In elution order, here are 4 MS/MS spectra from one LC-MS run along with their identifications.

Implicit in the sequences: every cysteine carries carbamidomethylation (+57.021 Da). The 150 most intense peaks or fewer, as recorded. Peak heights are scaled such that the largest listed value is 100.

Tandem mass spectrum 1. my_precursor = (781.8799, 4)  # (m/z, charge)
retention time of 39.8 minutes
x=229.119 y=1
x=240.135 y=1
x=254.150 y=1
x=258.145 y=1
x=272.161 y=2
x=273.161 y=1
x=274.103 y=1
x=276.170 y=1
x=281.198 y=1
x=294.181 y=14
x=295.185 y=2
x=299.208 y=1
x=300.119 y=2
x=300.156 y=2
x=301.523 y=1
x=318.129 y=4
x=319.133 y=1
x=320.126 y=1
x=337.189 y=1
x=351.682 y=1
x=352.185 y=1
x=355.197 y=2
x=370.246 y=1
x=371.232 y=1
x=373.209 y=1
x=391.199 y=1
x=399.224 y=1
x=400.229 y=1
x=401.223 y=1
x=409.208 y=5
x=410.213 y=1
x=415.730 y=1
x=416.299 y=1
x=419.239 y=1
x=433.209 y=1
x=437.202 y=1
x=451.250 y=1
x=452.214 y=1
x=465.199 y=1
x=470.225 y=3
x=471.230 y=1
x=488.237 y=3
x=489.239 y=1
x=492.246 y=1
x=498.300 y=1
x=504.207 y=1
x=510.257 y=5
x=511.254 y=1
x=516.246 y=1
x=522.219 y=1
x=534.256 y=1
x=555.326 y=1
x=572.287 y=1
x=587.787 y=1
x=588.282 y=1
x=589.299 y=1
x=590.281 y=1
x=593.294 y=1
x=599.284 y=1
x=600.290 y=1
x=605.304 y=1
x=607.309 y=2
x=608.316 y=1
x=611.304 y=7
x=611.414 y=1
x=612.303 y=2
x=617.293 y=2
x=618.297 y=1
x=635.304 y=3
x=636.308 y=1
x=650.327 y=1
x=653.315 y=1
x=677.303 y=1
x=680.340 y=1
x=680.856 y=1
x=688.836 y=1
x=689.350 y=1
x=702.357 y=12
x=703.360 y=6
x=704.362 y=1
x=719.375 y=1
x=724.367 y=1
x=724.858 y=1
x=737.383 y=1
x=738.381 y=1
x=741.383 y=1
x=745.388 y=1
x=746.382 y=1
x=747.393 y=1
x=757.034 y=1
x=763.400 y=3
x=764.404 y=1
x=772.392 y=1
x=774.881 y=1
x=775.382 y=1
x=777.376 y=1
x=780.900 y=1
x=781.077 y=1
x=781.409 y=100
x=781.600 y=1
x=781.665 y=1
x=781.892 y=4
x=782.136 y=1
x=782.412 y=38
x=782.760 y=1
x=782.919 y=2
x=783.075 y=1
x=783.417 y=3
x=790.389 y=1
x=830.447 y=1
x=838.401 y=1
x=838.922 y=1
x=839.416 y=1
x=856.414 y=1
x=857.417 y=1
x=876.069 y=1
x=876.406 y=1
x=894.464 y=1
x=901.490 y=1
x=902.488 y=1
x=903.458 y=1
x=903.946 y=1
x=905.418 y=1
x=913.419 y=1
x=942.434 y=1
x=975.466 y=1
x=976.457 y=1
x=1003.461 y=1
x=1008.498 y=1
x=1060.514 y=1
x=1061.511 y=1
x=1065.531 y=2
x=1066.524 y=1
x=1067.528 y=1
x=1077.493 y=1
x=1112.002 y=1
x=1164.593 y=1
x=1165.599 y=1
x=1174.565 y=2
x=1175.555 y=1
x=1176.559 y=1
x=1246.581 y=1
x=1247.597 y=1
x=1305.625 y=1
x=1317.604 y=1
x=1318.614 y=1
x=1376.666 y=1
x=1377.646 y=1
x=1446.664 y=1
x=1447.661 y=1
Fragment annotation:
- 702.357: y6
- 703.360: y6 isotope
- 419.239: y3
- 704.362: y6 2nd isotope
- 351.682: y6++
- 856.414: b9
- 901.490: y8
- 1446.664: b15
- 830.447: y7
- 605.304: y5
- 857.417: b9 isotope
- 774.881: y15++
- 370.246: b4
- 299.208: b3
- 1060.514: b11
- 320.126: internal DFG
- 1061.511: b11 isotope
- 1317.604: b14
- 838.922: y16++
- 587.787: y11++
- 724.367: y14++
- 498.300: b5
- 688.836: y13++
- 775.382: y15++ isotope
- 451.250: y8++
- 1246.581: b13
- 1305.625: y12
- 555.326: b6
- 1447.661: b15 isotope
- 653.315: y12++
- 415.730: y7++
- 352.185: y6++ isotope
- 902.488: y8 isotope
- 281.198: b3-H2O
- 1003.461: b21++
- 903.458: y17++
- 274.103: internal GTD
- 1376.666: y13
- 1318.614: b14 isotope
- 741.383: b8
- 838.401: b17++
Peptide call: KAVAQGGEDFGDAAEKTAAMGTDAKPGEFPR as its M+2 isotope - very high, 99%
Intensity explained: 14%
Precursor neutral mass: 3123.490 Da (M+2 peak)

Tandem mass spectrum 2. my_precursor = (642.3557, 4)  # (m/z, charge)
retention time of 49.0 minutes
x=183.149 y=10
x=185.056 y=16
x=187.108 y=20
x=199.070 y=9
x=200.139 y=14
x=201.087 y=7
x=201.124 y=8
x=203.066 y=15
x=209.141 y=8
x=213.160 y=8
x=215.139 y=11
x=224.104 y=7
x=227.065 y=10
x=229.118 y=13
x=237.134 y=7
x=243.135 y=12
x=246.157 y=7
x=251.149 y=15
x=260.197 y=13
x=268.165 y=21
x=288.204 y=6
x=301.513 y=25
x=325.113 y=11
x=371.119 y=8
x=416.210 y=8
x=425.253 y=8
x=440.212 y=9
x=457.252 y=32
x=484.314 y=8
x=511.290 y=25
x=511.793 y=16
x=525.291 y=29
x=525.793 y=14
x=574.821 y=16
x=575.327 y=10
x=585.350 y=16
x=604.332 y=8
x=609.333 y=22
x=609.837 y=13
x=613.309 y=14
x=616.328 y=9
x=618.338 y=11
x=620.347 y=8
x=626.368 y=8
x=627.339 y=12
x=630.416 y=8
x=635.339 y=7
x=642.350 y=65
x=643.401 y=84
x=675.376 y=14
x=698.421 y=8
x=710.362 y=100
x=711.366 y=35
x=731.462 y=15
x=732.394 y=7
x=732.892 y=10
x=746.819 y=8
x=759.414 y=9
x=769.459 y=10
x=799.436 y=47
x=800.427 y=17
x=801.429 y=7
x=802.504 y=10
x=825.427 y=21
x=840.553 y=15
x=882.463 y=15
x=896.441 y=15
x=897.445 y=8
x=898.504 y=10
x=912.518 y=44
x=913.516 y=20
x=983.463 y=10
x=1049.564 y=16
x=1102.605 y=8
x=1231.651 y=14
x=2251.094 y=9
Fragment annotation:
- 799.436: b7
- 912.518: b8
- 525.291: b9++
- 609.333: b11-H2O++
- 825.427: b15++
- 268.165: b3-H2O
- 913.516: b8 isotope
- 1049.564: b9
- 574.821: b10++
- 731.462: y6
- 525.793: b9++ isotope
- 1231.651: y11
- 609.837: b11-H2O++ isotope
- 260.197: y2
- 618.338: b11++
- 732.892: b13++ isotope
- 802.504: y7
- 575.327: b10++ isotope
- 616.328: y11++
- 630.416: y5
- 1102.605: y10
- 484.314: y4-H2O
- 732.394: b13++
Peptide call: ATLEIRDLHVSVEADNATKEILK as its M+1 isotope - very high, 99%
Intensity explained: 31%
Precursor neutral mass: 2565.394 Da (M+1 peak)

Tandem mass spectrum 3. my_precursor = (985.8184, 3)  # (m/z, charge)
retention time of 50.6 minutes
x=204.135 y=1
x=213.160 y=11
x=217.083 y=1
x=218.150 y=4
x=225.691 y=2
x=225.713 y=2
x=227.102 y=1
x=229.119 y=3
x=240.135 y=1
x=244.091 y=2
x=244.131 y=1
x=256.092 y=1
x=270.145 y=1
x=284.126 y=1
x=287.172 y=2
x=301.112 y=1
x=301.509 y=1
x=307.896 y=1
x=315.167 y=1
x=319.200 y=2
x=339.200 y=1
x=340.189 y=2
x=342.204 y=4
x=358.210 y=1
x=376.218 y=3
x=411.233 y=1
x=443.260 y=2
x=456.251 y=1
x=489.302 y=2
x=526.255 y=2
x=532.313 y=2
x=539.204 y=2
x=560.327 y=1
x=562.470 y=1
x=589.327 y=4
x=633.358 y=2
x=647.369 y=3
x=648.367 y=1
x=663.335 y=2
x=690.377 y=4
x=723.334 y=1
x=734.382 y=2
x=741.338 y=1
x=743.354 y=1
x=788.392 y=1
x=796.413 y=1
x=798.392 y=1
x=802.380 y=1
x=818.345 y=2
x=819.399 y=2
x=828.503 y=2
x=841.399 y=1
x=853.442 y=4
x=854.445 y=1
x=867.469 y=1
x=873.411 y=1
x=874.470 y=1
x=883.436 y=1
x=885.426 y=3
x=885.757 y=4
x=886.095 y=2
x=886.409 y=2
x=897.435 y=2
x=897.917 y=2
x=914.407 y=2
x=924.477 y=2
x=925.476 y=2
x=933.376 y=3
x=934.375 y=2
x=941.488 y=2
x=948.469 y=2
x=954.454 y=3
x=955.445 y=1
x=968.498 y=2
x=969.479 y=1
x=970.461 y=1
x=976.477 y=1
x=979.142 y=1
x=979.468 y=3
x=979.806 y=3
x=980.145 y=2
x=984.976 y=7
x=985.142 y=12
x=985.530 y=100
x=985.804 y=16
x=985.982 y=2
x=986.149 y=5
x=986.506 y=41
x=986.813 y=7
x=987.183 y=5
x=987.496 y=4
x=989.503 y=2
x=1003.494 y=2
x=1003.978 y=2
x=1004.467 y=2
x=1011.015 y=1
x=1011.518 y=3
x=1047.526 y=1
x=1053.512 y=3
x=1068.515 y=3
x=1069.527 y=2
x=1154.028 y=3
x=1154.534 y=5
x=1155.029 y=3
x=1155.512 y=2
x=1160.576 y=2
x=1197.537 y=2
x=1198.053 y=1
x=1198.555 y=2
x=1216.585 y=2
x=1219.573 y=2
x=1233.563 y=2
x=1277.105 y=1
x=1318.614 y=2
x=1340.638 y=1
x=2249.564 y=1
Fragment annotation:
- 985.142: p+++
- 1154.534: b20++ isotope
- 342.204: internal IVE
- 885.757: y24+++ isotope
- 218.150: y2
- 376.218: y4
- 979.468: p-NH3+++
- 885.426: y24+++
- 1154.028: b20++
- 979.806: p-NH3+++ isotope
- 1155.029: b20++ 2nd isotope
- 1011.518: y19++ isotope
- 647.369: y7
- 933.376: b8
- 818.345: b7
- 489.302: y5
- 886.095: y24+++ 2nd isotope
- 980.145: p-NH3+++ 2nd isotope
- 934.375: b8 isotope
- 948.469: y10
- 1197.537: b21++
- 319.200: y3
- 1160.576: y22-H2O++
- 1003.494: b17++
- 1318.614: y24-H2O++
- 1011.015: y19++
- 979.142: p-H2O+++
- 1047.526: y11
- 358.210: y4-H2O
- 802.380: y9-NH3
- 648.367: y7 isotope
Peptide call: LADCRSDDVERSELFIVEGDSALGTAK as its M+2 isotope - high, 90%
Intensity explained: 20%
Protein match: DNA topoisomerase (ATP-hydrolyzing) (OGH68_27810, A0ABY6IFD4)
Position in protein: 467-493
Precursor neutral mass: 2954.433 Da (M+2 peak)

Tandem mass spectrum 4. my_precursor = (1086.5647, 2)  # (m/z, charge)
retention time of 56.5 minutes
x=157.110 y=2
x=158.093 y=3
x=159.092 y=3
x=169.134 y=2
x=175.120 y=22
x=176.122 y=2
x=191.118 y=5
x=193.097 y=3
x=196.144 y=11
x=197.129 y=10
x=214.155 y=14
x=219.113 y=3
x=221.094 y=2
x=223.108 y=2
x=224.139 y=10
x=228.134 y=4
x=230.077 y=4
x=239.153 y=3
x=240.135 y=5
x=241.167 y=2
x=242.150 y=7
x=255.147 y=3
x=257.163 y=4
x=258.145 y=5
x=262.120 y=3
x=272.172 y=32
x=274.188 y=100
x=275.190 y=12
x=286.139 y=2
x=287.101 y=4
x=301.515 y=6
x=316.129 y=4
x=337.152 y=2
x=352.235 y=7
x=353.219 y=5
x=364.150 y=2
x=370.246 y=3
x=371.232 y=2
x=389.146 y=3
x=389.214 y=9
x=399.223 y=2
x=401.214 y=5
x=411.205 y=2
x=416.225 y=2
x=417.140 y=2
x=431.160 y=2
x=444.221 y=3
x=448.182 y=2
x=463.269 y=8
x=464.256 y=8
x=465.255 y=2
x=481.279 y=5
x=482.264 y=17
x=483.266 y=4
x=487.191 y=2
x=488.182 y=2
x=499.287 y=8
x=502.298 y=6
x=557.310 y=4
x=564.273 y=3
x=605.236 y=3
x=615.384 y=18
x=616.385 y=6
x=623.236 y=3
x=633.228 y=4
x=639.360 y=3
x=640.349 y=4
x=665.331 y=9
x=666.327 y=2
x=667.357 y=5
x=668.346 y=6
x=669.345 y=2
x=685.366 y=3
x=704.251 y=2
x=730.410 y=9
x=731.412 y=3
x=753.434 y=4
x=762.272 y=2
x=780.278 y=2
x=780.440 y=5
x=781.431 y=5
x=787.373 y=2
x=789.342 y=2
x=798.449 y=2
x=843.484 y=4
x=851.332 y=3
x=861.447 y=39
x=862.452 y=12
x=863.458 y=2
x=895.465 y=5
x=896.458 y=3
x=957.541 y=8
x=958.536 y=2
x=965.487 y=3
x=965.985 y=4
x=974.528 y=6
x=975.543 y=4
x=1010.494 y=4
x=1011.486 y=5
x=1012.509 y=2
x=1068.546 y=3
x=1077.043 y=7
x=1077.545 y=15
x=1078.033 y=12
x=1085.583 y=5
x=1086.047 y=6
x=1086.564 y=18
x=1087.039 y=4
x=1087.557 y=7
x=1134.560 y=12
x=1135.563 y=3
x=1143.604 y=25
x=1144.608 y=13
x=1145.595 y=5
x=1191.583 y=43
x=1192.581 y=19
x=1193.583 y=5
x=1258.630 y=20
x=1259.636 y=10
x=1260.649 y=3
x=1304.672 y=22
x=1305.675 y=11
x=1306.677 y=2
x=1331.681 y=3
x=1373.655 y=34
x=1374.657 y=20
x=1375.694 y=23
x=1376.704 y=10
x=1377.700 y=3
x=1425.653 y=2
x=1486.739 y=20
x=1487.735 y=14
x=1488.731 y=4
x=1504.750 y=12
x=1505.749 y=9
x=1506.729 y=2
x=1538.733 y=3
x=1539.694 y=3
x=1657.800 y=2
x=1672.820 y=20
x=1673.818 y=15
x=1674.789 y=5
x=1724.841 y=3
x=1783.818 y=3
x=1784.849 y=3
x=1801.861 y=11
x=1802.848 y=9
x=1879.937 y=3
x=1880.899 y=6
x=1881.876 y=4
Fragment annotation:
- 274.188: y2
- 1373.655: y12
- 1143.604: y10
- 175.120: y1
- 1486.739: y13
- 1374.657: y12 isotope
- 1258.630: y11
- 1672.820: y14
- 615.384: y5
- 482.264: b4-NH3
- 1077.545: p-NH3++
- 1673.818: y14 isotope
- 1487.735: y13 isotope
- 214.155: a2
- 1144.608: y10 isotope
- 275.190: y2 isotope
- 1801.861: y15
- 224.139: b2-H2O
- 1259.636: y11 isotope
- 389.214: y3
- 730.410: y6
- 499.287: b4
- 957.541: y8
- 1077.043: p-H2O++
- 352.235: b3-H2O
- 242.150: b2
- 616.385: y5 isotope
- 668.346: b5-NH3
- 502.298: y4
- 1086.047: p++
- 1880.899: b16-NH3
- 258.145: internal KE
- 780.440: b6-H2O
- 781.431: b6-NH3
- 240.135: internal KE-H2O
- 1011.486: b8-NH3
- 481.279: b4-H2O
- 667.357: b5-H2O
- 353.219: b3-NH3
- 895.465: b7-H2O
- 965.985: y16++ isotope
- 483.266: b4-NH3 isotope
- 557.310: internal LKEW
- 228.134: internal NI
- 257.163: y2-NH3
- 1010.494: b8-H2O
- 316.129: internal EW
- 1488.731: y13 2nd isotope
- 1784.849: y15-NH3
- 1539.694: b13-NH3
- 965.487: y16++
- 731.412: y6 isotope
- 1260.649: y11 2nd isotope
- 370.246: b3
- 159.092: W immonium
- 158.093: y1-NH3
- 685.366: b5
- 176.122: y1 isotope
- 669.345: b5-NH3 isotope
- 958.536: y8 isotope
- 371.232: internal LKE
- 798.449: b6
- 157.110: y1-H2O
Peptide call: QLKEWIDDGENIDIIDVR as its M+1 isotope - high, 90%
Intensity explained: 53%
Protein match: Adenylyltransferase/sulfurtransferase MoeZ (moeZ, A0ABY6IB72)
Position in protein: 293-310
Precursor neutral mass: 2171.115 Da (M+1 peak)

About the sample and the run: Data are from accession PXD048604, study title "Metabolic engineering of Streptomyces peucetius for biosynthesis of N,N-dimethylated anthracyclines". The specimen is from Streptomyces peucetius subsp. caesius. The protein sample was treated with trypsin for digestion. These are HCD spectra acquired on Q Exactive HF.